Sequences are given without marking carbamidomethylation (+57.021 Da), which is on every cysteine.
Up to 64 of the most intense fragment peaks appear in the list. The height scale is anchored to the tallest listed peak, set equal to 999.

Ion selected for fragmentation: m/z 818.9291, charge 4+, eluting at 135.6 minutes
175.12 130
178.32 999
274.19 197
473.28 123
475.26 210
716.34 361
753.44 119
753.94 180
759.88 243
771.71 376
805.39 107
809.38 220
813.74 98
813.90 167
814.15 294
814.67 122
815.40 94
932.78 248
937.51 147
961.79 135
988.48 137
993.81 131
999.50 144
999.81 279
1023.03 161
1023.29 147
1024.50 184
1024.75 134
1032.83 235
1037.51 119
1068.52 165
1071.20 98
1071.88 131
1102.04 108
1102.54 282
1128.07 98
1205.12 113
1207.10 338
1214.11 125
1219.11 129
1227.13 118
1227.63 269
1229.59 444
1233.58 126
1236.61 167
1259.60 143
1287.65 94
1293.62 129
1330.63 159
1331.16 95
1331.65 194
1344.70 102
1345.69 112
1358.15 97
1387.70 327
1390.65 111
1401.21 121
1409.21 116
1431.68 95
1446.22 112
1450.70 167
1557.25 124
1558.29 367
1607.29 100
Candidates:
1. EAVRESLLDEQEGADALMVKPAGAYLDIIR 90%
PTMs: none | Elemental formula: C142H234N38O48S | Calculated mass: 3271.6758 Da | Precursor error: +3.5 ppm | Matched intensity: 19% | Bond coverage: 9 of 29 | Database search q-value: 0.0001 | Measured neutral mass: 3271.687 Da | Order taken from the database: E1-R4, S6-Q11, G13-V19, K20-G23, A24-Y25, D27-I29
Fragment matches: y(1) = 175.12, c(4) = 473.28, parent-NH3++++ = 814.67, y(18)++ = 937.51, c(19)++ = 1037.51, c(23)++ = 1214.11, c(11) = 1287.65, c(25)++ = 1331.16, c(25)++ iso1 = 1331.65, y(25)++ = 1344.70, c(26)++ = 1387.70, z(26)++ = 1401.21, y(26)++ = 1409.21, c(29)++ = 1558.29

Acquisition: Proteins were cut into peptides with trypsin. These are EThcD spectra.